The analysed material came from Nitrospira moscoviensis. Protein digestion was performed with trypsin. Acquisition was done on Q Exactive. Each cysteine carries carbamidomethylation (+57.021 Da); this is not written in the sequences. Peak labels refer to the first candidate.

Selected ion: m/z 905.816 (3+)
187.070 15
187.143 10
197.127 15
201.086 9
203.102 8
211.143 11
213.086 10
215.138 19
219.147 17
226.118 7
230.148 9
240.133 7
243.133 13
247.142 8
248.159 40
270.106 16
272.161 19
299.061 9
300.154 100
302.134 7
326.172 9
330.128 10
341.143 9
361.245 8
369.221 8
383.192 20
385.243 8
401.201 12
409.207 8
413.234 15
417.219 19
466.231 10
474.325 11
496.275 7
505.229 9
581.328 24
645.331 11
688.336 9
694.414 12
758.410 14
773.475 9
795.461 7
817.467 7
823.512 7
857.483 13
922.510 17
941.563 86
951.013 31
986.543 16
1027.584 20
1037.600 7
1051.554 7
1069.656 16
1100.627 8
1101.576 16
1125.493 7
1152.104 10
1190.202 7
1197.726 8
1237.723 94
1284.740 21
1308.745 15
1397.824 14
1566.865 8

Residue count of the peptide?
It has 26 residues.

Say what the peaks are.
248.159 [y2 +TK], 361.245 [y3 +I], 474.325 [y4 +L], 773.475 [y7 +GLE], 941.563 [y9 +PA], 1069.656 [y10 +K], 1197.726 [y11 +Q], 1284.740 [y12 +S], 1397.824 [y13 +L], 922.510 [y17^2+], 951.013 [y18^2+ +G], 986.543 [y19^2+ +A], 1101.576 [y21^2+ +TE], 1152.104 [y22^2+ +T], 300.154 [b3 +IGE], 413.234 [b4 +L], 230.148 [y2-18], 496.275 [b5-18], 272.161 [a3], 385.243 [a4], 187.070 [GE internal], 187.143 [LT-28 internal], 197.127 [LT-18 internal], 201.086 [EA internal], 203.102 [TT internal], 213.086 [PD internal], 215.138 [LT internal], 226.118 [AGP internal], 243.133 [EL internal], 270.106 [GPD internal], 302.134 [TEA internal], 341.143 [AGPD internal], 401.201 [GELT internal], 581.328 [PAGLEL internal]

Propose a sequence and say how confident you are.
IGELTTEAGPDSFLSQKPAGLELITK 99%

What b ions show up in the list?
b3 and b4.